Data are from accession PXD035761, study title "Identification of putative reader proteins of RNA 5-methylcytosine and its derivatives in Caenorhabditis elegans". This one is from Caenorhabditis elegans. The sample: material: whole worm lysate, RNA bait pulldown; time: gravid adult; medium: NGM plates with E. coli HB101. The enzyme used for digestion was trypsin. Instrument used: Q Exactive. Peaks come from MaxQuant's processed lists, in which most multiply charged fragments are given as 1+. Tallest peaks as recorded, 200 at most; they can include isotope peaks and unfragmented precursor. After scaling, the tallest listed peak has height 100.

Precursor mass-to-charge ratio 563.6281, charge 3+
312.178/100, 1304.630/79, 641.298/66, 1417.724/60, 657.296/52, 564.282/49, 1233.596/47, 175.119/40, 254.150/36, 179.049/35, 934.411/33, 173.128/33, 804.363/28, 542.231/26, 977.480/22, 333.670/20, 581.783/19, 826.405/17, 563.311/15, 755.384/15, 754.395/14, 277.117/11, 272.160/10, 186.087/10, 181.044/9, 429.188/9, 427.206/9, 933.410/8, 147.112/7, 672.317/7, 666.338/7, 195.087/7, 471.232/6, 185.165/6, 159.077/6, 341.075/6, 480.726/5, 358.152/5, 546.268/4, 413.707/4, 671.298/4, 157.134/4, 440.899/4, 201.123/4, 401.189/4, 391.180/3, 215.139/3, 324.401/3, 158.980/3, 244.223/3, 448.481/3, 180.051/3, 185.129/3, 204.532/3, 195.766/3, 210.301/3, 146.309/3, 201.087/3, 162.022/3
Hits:
#1 ASILAAANPVN[+0.9840]GRYDR | 0.99
Modifications: deamidation on N11
Formula: C72H117N23O24
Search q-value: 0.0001
Source protein: DNA replication licensing factor mcm-6 (mcm-6, P34647)
Position in protein: 498-513
Protein's organism: Caenorhabditis elegans
Order not shown by the fragments: A1-S2, P9-V10, G12-D15
Fragment matches:
m/z 1304.63: y12
m/z 1417.72: y13
m/z 1233.60: y11
m/z 175.12: y1
m/z 254.15: b3-H2O
m/z 977.48: y8
m/z 333.67: y5²⁺
m/z 581.78: y10²⁺
m/z 272.16: b3
m/z 666.34: y5
m/z 159.08: b2
m/z 480.73: y8-NH3²⁺
m/z 546.27: y9²⁺
m/z 391.18: y6²⁺